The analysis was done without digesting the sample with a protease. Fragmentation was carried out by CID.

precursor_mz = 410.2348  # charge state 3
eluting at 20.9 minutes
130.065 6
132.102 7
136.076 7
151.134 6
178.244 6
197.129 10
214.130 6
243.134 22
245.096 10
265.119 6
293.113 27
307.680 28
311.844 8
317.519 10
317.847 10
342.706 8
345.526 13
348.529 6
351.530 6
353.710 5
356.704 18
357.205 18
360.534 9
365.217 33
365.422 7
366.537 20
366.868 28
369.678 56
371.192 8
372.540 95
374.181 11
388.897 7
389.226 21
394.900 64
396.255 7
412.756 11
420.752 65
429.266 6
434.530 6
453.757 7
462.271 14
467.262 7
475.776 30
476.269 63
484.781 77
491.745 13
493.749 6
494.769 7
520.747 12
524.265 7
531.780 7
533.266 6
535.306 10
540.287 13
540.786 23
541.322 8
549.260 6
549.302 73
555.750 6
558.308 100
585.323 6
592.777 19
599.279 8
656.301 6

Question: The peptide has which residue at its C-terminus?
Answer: Leucine or isoleucine (L/I)

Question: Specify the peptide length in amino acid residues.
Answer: Residue count: 9.

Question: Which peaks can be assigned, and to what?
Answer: y1 at 132.102; b3++ at 214.130; b5++ at 356.704; b6++ at 420.752; b7++ at 484.781; b8++ at 549.302; y2-H2O at 243.134; y3-H2O at 371.192; b7-H2O++ at 475.776; b7-NH3++ at 476.269; b8-NH3++ at 540.786

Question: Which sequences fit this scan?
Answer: RRNVWKQEL [confident]

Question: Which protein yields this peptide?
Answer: UPF0462 protein C4orf33 (C4orf33, Q8N1A6), residues 93 to 101.

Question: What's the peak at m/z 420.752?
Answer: The ion b6++ accounts for m/z 420.752: the first 6 residues (RRNVWK), charge 2+.

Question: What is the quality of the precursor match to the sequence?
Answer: Calculated m/z: 410.2352; error: -0.9 ppm.